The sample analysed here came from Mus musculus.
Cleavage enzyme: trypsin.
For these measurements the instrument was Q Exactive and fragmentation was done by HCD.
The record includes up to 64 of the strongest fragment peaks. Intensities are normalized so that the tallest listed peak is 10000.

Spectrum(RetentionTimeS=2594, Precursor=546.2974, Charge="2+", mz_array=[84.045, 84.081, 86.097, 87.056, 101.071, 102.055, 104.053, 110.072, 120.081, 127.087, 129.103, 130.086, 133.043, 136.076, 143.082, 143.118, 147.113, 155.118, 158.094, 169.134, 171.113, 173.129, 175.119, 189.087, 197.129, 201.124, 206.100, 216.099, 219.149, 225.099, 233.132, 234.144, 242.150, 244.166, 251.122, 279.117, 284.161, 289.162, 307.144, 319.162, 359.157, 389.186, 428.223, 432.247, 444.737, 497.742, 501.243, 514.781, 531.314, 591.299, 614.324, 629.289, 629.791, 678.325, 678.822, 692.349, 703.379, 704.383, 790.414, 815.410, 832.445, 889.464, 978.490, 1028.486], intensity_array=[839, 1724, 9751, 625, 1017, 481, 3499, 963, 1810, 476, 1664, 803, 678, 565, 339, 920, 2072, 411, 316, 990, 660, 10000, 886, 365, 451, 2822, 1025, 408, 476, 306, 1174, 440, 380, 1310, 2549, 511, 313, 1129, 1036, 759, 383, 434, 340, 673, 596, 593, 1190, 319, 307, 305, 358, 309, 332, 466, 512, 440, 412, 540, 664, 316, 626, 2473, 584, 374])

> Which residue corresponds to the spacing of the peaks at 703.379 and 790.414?
The gap comes to 87.035. The residue that fits is serine (S), residue mass 87.032.

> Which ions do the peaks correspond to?
147.113	y1 +K
244.166	y2 +P
703.379	y6
790.414	y7 +S
978.490	y9 +ST
201.124	b2 +LS
129.103	y1-H2O
130.086	y1-NH3
284.161	b3-H2O
173.129	a2
189.087	internal-ST
84.081	immonium K-NH3
86.097	immonium L/I
87.056	immonium N
104.053	immonium M

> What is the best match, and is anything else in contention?
LSTSTMNLPK (99%)
Apparently also in the isolation window: SIGDSVVIGDK [z=2] - y3 319.162, y4 432.247, y5 531.314, y8 832.445, y9 889.464